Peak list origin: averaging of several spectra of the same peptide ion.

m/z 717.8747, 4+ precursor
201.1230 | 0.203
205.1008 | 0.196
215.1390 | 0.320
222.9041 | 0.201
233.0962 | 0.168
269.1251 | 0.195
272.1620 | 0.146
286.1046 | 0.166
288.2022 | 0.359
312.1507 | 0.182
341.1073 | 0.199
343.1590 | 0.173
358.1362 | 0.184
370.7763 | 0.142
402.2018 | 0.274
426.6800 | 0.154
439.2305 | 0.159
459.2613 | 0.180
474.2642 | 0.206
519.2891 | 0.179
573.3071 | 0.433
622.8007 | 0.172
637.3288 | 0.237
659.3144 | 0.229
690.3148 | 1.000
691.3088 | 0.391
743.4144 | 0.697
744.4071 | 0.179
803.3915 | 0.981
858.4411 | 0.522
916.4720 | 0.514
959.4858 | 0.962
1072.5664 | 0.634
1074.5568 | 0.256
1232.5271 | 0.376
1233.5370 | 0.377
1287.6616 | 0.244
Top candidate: M(ox)KDDAIIILDPVNQDVITDGLNNGIR, probable
PTMs: oxidation on M1
Formula: C122H206N34O43S
Theoretical neutral mass: 2867.4699 Da
Backbone bonds with an ion: 10 of 25
From protein: Aspartate-semialdehyde dehydrogenase (asd, P0A9Q9)
Order not fixed by the main ion series: M1-I6, L9-V16, G20-L21, N23-G24, I25-R26
Annotation: 288.2022 [y2], 459.2613 [y4], 573.3071 [y5], 743.4144 [y7], 858.4411 [y8], 959.4858 [y9], 1072.5664 [y10], 690.3148 [b6], 803.3915 [b7], 402.2018 [b7^2], 916.4720 [b8], 215.1390 [int. IT], 312.1507 [int. DPV], 343.1590 [int. QDV], 358.1362 [int. NQD], 439.2305 [int. PVNQ], 691.3088 [b6+i], 744.4071 [y7+i]

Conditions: The sample was taken from Escherichia coli. Fragmentation | HCD.